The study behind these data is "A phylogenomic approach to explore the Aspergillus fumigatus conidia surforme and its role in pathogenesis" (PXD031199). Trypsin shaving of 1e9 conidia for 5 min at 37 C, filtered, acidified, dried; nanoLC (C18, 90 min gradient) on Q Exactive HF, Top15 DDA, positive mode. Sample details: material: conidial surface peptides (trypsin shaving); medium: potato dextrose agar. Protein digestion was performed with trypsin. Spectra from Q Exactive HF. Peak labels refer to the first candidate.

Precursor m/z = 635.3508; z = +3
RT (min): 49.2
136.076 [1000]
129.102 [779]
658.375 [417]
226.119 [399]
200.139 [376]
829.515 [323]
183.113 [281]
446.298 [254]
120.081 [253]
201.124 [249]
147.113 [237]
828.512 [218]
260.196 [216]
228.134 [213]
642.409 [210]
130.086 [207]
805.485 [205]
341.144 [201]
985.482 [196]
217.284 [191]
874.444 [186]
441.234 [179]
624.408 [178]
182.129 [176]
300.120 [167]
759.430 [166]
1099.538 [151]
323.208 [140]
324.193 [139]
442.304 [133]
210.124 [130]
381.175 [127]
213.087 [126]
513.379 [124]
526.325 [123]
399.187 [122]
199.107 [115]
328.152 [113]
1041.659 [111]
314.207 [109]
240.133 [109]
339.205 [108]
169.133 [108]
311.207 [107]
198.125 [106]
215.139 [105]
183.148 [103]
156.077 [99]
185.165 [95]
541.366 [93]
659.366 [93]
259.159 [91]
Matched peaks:
* 147.113 = y1
* 260.196 = y2
* 446.298 = y4
* 658.375 = y6
* 759.430 = y7
* 874.444 = y8
* 442.304 = b4
* 541.366 = b5
* 642.409 = b6
* 805.485 = b7
* 129.102 = y1-H2O
* 130.086 = y1-NH3
* 215.139 = y4-NH3++
* 985.482 = y9-NH3
* 198.125 = b2-H2O
* 199.107 = b2-NH3
* 311.207 = b3-H2O
* 624.408 = b6-H2O
* 300.120 = internal PDS
* 314.207 = internal SIL
* 341.144 = internal PQD
* 399.187 = internal PDSV
* 136.076 = Y immonium
Sequence: KSILVTYPQDTPDSVIK
Confidence: firm
Alternatives: none found
Calculated monoisotopic mass: 1903.0302 Da | Precursor error: +0.2 ppm | Cleavages seen: 10 of 16 | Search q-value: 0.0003 | Measured neutral mass: 1903.031 Da | Residues the ladder does not order: K1-L4, P8-Q9, P12-D13, S14-V15